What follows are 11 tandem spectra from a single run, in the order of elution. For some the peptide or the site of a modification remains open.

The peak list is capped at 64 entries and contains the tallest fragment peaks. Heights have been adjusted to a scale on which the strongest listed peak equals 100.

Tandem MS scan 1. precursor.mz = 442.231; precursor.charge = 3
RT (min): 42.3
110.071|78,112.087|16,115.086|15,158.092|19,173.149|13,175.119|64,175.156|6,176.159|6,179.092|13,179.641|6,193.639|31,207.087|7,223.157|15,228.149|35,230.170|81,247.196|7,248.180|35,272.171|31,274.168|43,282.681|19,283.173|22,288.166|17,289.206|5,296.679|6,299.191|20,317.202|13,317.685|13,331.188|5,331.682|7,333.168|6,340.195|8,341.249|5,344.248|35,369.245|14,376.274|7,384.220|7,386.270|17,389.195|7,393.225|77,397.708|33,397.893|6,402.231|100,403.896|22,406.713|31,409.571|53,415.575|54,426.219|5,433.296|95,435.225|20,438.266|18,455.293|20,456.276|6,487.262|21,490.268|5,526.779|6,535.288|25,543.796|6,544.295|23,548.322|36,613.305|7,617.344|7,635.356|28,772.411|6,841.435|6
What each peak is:
376.274,y1
433.296,y2
548.322,y3
635.356,y4
772.411,y5
386.270,b1
193.639,b1++
617.344,y4-H2O
841.435,y6-H3PO4
455.293,b2-H3PO4
228.149,b2-H3PO4++
296.679,b3-H3PO4++
340.195,b4-H3PO4++
397.708,b5-H3PO4++
426.219,b6-H3PO4++
409.571,p-H3PO4+++
110.071,imm H
112.087,imm R-NH3
230.170,whole tag
Leading candidate: (tmt)-RS(ph)HSDGK(tmt)
Match probability: 99%
Modifications: a TMT 6/10/11-plex tag on the N-terminus, phosphorylation on S2 and a TMT 6/10/11-plex tag on K7; Elemental formula: C46[13C]8H92N15[15N]2O19P; Theoretical neutral mass: 1323.6702 Da; Cleavages seen: 6 of 6; Protein's organism: Chlamydomonas reinhardtii; Order not fixed by the main ion series: none

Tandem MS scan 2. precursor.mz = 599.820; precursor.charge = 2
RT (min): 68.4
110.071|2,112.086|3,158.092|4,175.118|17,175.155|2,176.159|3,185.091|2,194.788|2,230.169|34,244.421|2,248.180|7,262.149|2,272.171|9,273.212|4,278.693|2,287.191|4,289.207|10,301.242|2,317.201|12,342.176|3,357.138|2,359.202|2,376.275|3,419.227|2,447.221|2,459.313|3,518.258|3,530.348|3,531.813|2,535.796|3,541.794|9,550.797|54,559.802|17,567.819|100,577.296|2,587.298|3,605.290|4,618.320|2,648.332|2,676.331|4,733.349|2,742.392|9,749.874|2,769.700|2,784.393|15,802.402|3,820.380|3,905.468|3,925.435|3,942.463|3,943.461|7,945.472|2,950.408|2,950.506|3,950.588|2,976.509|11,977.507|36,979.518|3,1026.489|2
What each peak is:
376.275,y1
287.191,b1
447.221,b2
518.258,b3
605.290,b4
676.331,b5
459.313,y2-CH4SO
530.348,y3-CH4SO
419.227,a2
577.296,a4
648.332,a5
567.819,p-CH4SO++
230.169,whole tag
Leading candidate: (tmt)-GC(cam)ASAM(ox)K(tmt)
Match probability: 90%
Modifications: a TMT 6/10/11-plex tag on the N-terminus, carbamidomethylation on C2, oxidation on M6 and a TMT 6/10/11-plex tag on K7; Elemental formula: C43[13C]8H89N11[15N]2O15S2; Theoretical neutral mass: 1197.6252 Da; Cleavages seen: 6 of 6; Protein's organism: Chlamydomonas reinhardtii; Order not fixed by the main ion series: none

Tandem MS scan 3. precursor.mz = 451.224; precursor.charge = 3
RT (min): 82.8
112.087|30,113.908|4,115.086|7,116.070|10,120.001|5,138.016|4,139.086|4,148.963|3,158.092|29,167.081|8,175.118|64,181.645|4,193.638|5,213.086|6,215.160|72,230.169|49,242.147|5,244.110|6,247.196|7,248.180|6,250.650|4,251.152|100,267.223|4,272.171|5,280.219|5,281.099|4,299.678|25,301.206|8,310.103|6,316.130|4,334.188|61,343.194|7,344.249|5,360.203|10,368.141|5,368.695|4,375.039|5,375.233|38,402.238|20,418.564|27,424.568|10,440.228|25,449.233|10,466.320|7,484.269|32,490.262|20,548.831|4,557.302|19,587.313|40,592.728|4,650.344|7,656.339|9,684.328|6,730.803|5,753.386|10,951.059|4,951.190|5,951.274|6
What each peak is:
175.118,y1
375.233,y3
490.262,y4
587.313,y5
193.638,b1++
251.152,b2++
299.678,b3++
158.092,y1-NH3
656.339,y6-H3PO4
753.386,y7-H3PO4
484.269,b2-NH3
242.147,b2-H2O++
334.188,b4-H3PO4++
440.228,b6-H3PO4++
418.564,p-H3PO4+++
213.086,internal DP
112.087,imm R-NH3
230.169,whole tag
Leading candidate: (tmt)-RDPS(ph)PDLSR
Match probability: 99%
Modifications: a TMT 6/10/11-plex tag on the N-terminus and phosphorylation on S4; Elemental formula: C50[13C]4H92N16[15N]O21P; Theoretical neutral mass: 1350.6496 Da; Cleavages seen: 7 of 8; Protein's organism: Chlamydomonas reinhardtii; Order not fixed by the main ion series: L7-S8

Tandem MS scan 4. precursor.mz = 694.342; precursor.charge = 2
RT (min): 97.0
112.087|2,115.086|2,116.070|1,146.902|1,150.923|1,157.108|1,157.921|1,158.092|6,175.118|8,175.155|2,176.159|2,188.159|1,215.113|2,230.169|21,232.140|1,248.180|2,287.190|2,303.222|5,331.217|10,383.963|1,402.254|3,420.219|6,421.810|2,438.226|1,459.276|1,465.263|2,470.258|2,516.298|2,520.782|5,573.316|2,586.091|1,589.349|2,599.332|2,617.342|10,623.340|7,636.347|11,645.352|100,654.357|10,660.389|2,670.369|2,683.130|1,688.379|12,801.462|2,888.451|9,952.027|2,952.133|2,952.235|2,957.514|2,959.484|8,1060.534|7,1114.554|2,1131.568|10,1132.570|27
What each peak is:
175.118,y1
232.140,y2
420.219,y4
331.217,b1
402.254,b2
459.276,b3
516.298,b4
617.342,b5
688.379,b6
801.462,b7
157.108,y1-H2O
158.092,y1-NH3
215.113,y2-NH3
888.451,y10-H3PO4
959.484,y11-H3PO4
599.332,b5-H2O
670.369,b6-H2O
957.514,b9-H3PO4
303.222,a1
589.349,a5
660.389,a6
645.352,p-H3PO4++
112.087,imm R-NH3
230.169,whole tag
Leading candidate: (tmt)-TAGGTALS(ph)STGR
Match probability: 95%
Modifications: a TMT 6/10/11-plex tag on the N-terminus and phosphorylation on S8; Elemental formula: C50[13C]4H96N16[15N]O23P; Theoretical neutral mass: 1386.6707 Da; Cleavages seen: 10 of 11; Protein's organism: Chlamydomonas reinhardtii; Order not fixed by the main ion series: S9-T10

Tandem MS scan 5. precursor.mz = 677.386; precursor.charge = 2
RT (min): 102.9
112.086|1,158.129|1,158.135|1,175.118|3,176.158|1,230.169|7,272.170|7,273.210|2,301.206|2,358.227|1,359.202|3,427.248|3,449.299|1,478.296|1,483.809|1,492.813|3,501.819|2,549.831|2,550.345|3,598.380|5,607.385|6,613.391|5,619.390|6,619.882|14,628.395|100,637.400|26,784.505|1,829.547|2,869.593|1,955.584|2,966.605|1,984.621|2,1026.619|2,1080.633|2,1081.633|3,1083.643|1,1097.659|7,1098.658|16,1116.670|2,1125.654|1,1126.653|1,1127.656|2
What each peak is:
175.118,y1
272.170,y2
359.202,y3
829.547,y5
301.206,b1
358.227,b2
955.584,y7-H3PO4
478.296,y7-H3PO4++
427.248,b3-H3PO4
784.505,b4-H3PO4
449.299,b5-H3PO4++
984.621,b6-H3PO4
492.813,b6-H3PO4++
273.210,a1
628.395,p-H3PO4++
112.086,imm R-NH3
230.169,whole tag
Leading candidate: (tmt)-AGS(ph)K(tmt)LSPR
Match probability: 99%
Modifications: a TMT 6/10/11-plex tag on the N-terminus, phosphorylation on S3 and a TMT 6/10/11-plex tag on K4; Elemental formula: C50[13C]8H103N14[15N]2O18P; Theoretical neutral mass: 1352.7583 Da; Cleavages seen: 6 of 7; Protein's organism: Chlamydomonas reinhardtii; Order not fixed by the main ion series: K4-L5

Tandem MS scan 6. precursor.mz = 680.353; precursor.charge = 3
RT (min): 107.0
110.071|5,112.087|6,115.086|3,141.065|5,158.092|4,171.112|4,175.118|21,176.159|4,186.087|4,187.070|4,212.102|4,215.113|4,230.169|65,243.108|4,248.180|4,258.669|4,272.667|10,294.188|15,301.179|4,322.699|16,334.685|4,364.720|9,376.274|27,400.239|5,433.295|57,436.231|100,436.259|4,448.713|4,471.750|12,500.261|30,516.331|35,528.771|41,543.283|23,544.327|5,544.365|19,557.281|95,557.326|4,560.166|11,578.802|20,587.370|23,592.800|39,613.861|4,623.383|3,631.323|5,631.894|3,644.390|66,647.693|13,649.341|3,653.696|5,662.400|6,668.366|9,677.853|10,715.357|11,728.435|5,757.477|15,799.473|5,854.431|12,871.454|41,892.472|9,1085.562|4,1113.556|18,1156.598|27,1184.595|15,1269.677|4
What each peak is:
376.274,y1
433.295,y2
871.454,b8
436.231,b8++
471.750,b9++
500.261,b10++
528.771,b11++
1113.556,b12
557.281,b12++
1184.595,b13
592.800,b13++
649.341,b14++
677.853,b15++
516.331,y3-H3PO4
258.669,y3-H3PO4++
587.370,y4-H3PO4
294.188,y4-H3PO4++
644.390,y5-H3PO4
322.699,y5-H3PO4++
757.477,y6-H3PO4
668.366,b6-NH3
334.685,b6-NH3++
854.431,b8-NH3
1085.562,a12
1156.598,a13
647.693,p-H3PO4+++
171.112,internal LG
186.087,internal GGA
187.070,internal AD
243.108,internal GGAG
112.087,imm R-NH3
230.169,whole tag
Leading candidate: (tmt)-RGGAGGADAGGGALGAT(ph)GK(tmt)
Match probability: 99%
Modifications: a TMT 6/10/11-plex tag on the N-terminus, phosphorylation on T17 and a TMT 6/10/11-plex tag on K19; Elemental formula: C75[13C]8H142N25[15N]2O30P; Theoretical neutral mass: 2038.0363 Da; Cleavages seen: 10 of 18; Protein's organism: Chlamydomonas reinhardtii; Order not fixed by the main ion series: R1-D8, A16-T17

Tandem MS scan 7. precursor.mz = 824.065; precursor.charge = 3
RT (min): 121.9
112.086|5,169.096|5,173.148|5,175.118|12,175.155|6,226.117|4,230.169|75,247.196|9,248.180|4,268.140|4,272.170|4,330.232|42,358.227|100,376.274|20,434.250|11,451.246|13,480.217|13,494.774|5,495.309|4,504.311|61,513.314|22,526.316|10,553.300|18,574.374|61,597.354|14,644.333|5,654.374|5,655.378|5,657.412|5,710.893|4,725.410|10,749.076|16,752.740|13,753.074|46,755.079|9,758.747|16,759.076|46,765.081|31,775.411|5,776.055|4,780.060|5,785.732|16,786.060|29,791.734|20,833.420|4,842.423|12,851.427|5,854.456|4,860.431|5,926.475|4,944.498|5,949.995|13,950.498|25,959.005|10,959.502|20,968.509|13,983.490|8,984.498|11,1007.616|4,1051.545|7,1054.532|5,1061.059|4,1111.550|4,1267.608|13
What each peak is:
376.274,y1
574.374,y3
553.300,y7++
358.227,b1
526.316,b3
597.354,b4
654.374,b5
725.410,b6
854.456,b7
983.490,b8
1054.532,b9
1111.550,b10
657.412,y4-H3PO4
1007.616,y7-H3PO4
504.311,y7-H3PO4++
1267.608,b12-H3PO4
330.232,a1
112.086,imm R-NH3
230.169,whole tag
Leading candidate: (tmt)-QPAAGAEEAGSS(ph)PPRT(ph)PTK(tmt)
Match probability: 90%
Alternative assignments: (tmt)-QPAAGAEEAGS(ph)SPPRT(ph)PTK(tmt) (prob. 5%)
The fragments leave the site open.
Modifications: a TMT 6/10/11-plex tag on the N-terminus, phosphorylation on S12, phosphorylation on T16 and a TMT 6/10/11-plex tag on K19; Elemental formula: C93[13C]8H168N26[15N]2O39P2; Theoretical neutral mass: 2469.1708 Da; Cleavages seen: 12 of 18; Protein's organism: Chlamydomonas reinhardtii; Order not fixed by the main ion series: P2-A3, S11-S12, P13-T16, P17-T18

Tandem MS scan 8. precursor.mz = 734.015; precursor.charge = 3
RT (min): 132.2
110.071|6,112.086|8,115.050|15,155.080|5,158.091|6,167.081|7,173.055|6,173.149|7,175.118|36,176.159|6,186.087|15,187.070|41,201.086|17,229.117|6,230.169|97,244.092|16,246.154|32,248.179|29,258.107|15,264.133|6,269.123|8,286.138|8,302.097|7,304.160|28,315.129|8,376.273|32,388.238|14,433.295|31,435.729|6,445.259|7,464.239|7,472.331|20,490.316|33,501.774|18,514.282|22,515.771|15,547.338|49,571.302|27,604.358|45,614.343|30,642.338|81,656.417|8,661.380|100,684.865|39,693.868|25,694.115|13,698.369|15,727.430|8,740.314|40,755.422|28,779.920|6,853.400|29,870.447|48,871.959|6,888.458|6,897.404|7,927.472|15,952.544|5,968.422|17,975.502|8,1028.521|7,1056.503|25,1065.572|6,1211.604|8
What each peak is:
376.273,y1
433.295,y2
490.316,y3
547.338,y4
604.358,y5
661.380,y6
975.502,y10
388.238,b2
445.259,b3
740.314,b6
853.400,b7
968.422,b8
1028.521,y11-H2O
514.282,b4-H3PO4
571.302,b5-H3PO4
642.338,b6-H3PO4
755.422,b7-H3PO4
870.447,b8-H3PO4
927.472,b9-H3PO4
1056.503,b10-H3PO4
115.050,internal GG
173.055,internal DG
186.087,internal AGG
187.070,internal GE
201.086,internal EA
229.117,internal LD
244.092,internal GGE
258.107,internal GEA
286.138,internal LDG
302.097,internal DGE
315.129,internal GEAG
230.169,whole tag
Leading candidate: (tmt)-SAGS(ph)GALDGEAGGEAGGGGGK(tmt)
Match probability: 99%
Modifications: a TMT 6/10/11-plex tag on the N-terminus, phosphorylation on S4 and a TMT 6/10/11-plex tag on K21; Elemental formula: C80[13C]8H145N24[15N]2O37P; Theoretical neutral mass: 2199.0211 Da; Cleavages seen: 12 of 20; Protein's organism: Chlamydomonas reinhardtii; Order not fixed by the main ion series: S1-A2, S4-A6, G9-A11, G12-A15

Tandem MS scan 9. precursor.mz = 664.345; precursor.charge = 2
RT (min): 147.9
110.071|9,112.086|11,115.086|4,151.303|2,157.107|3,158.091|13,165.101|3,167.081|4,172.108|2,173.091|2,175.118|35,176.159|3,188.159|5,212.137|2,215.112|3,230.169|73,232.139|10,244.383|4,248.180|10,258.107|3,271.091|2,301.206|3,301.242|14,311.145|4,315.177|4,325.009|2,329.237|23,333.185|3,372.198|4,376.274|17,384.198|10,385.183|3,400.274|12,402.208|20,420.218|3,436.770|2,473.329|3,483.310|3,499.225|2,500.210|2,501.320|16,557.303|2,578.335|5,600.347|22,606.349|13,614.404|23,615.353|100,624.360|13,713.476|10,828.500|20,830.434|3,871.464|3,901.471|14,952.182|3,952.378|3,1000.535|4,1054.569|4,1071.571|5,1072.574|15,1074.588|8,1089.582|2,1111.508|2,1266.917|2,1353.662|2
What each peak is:
175.118,y1
232.139,y2
333.185,y3
329.237,b1
400.274,b2
501.320,b3
614.404,b4
713.476,b5
828.500,b6
157.107,y1-H2O
158.091,y1-NH3
215.112,y2-NH3
315.177,y3-H2O
402.208,y4-H3PO4
830.434,y8-H3PO4
901.471,y9-H3PO4
483.310,b3-H2O
301.242,a1
473.329,a3
615.353,p-H3PO4++
173.091,internal AT
112.086,imm R-NH3
230.169,whole tag
Leading candidate: (tmt)-VATLVDS(ph)TGR
Match probability: 85%
Alternative assignments: (tmt)-VATLVDST(ph)GR (prob. 15%)
The fragments leave the site open.
Modifications: a TMT 6/10/11-plex tag on the N-terminus and phosphorylation on S7; Elemental formula: C50[13C]4H96N14[15N]O21P; Theoretical neutral mass: 1326.6747 Da; Cleavages seen: 9 of 9; Protein's organism: Chlamydomonas reinhardtii; Order not fixed by the main ion series: none

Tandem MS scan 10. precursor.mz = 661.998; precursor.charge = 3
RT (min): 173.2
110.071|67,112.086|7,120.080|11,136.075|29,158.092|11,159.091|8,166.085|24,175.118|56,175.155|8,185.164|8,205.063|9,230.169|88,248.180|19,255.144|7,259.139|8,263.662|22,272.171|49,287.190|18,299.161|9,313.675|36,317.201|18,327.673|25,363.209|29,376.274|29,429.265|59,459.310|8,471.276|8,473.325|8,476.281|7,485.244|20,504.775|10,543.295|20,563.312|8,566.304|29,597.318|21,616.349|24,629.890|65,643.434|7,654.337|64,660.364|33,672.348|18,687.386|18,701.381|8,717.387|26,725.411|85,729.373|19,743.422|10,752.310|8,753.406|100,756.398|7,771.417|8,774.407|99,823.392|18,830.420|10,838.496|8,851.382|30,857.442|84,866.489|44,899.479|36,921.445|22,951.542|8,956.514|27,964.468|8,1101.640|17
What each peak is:
175.118,y1
476.281,y4
563.312,y5
660.364,y6
717.387,y7
774.407,y8
921.445,y9
287.190,b1
471.276,b3
752.310,b6
851.382,b7
964.468,b8
158.092,y1-NH3
259.139,y2-NH3
756.398,y8-H2O
857.442,y9-CH4SO
956.514,y10-CH4SO
597.318,b5-H3PO4
654.337,b6-H3PO4
753.406,b7-H3PO4
866.489,b8-H3PO4
823.392,a7
112.086,imm R-NH3
230.169,whole tag
Leading candidate: (tmt)-GPSGS(ph)GVLVM(ox)GGPSSLTR
Match probability: 80%
Alternative assignments: (tmt)-GPS(ph)GSGVLVM(ox)GGPSSLTR (prob. 15%)
The fragments leave the site open.
Protein's organism: Chlamydomonas reinhardtii

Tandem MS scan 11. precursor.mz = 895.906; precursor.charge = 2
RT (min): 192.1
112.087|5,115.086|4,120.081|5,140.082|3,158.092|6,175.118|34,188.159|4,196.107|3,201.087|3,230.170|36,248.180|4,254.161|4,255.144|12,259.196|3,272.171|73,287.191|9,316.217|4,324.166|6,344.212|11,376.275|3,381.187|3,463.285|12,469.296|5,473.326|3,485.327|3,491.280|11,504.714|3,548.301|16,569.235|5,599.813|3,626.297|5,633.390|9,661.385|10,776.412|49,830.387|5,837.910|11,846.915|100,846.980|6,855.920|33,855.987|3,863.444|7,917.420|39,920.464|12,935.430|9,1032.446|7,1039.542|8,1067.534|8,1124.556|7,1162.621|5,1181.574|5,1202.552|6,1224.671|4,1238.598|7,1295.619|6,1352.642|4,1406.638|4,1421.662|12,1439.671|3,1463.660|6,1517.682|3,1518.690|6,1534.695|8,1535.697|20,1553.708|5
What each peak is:
175.118,y1
272.171,y2
287.191,b1
344.212,b2
491.280,b3
548.301,b4
661.385,b5
776.412,b6
863.444,b7
920.464,b8
1067.534,b9
1124.556,b10
1181.574,b11
1238.598,b12
1295.619,b13
1352.642,b14
158.092,y1-NH3
254.161,y2-H2O
255.144,y2-NH3
626.297,y8-H3PO4
830.387,y10-H3PO4
917.420,y11-H3PO4
1032.446,y12-H3PO4
1202.552,y14-H3PO4
1406.638,y16-H3PO4
1421.662,b15-H3PO4
259.196,a1
316.217,a2
463.285,a3
633.390,a5
1039.542,a9
846.915,p-H3PO4++
112.087,imm R-NH3
120.081,imm F
230.170,whole tag
Leading candidate: (tmt)-GGFGLDSGFGGGGGS(ph)PR
Match probability: 99%
Modifications: a TMT 6/10/11-plex tag on the N-terminus and phosphorylation on S15; Elemental formula: C71[13C]4H113N21[15N]O27P; Theoretical neutral mass: 1789.7988 Da; Cleavages seen: 16 of 16; Protein's organism: Chlamydomonas reinhardtii; Order not fixed by the main ion series: none

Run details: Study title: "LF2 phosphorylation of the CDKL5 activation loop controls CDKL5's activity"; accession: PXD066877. Sample source (organism): Chlamydomonas reinhardtii. Conditions of this sample: method: TMT 6-plex, Q Exactive Plus. For digestion, trypsin was used. Fragmentation technique: HCD.